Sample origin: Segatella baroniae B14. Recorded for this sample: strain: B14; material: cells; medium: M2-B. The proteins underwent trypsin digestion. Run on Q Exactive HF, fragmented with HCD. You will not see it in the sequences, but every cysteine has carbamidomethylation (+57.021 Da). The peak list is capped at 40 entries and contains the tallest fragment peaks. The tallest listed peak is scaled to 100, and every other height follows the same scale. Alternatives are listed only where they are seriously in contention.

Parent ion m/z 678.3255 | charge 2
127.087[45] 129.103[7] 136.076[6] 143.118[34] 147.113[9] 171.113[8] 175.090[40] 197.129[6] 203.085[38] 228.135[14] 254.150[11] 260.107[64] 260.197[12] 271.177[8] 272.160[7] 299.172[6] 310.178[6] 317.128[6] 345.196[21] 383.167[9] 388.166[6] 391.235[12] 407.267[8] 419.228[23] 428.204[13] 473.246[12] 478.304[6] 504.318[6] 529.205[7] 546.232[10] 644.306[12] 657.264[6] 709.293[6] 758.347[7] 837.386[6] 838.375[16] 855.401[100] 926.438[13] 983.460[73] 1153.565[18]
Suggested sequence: AMGIGAPNGNYYK, 99%
PTMs: none | Formula: C60H90N16O18S | Calculated monoisotopic mass: 1354.6340 Da | Precursor mass error: +1.8 ppm | Share of listed intensity explained: 71% | Protein: Glucokinase (glcK, D8DZL8) | Location: 71-83 | Protein's organism: Segatella baroniae | Neutral mass: 1354.636 Da | Residues whose order the peaks leave open: A1-M2, G9-Y11
Fragment assignments: 855.401 is y7; 983.460 is y9; 260.107 is b3; 175.090 is a2; 203.085 is b2; 143.118 is internal GI-CO; 1153.565 is y11; 838.375 is y7-NH3; 228.135 is internal GIG; 926.438 is y8; 428.204 is y7 2+; 644.306 is y5; 546.232 is internal PNGNY; 147.113 is y1; 383.167 is internal PNGN; 171.113 is internal GI; 758.347 is y6; 129.103 is y1-H2O; 310.178 is y2; 299.172 is internal GIGA; 709.293 is internal PNGNYY; 136.076 is imm(Y)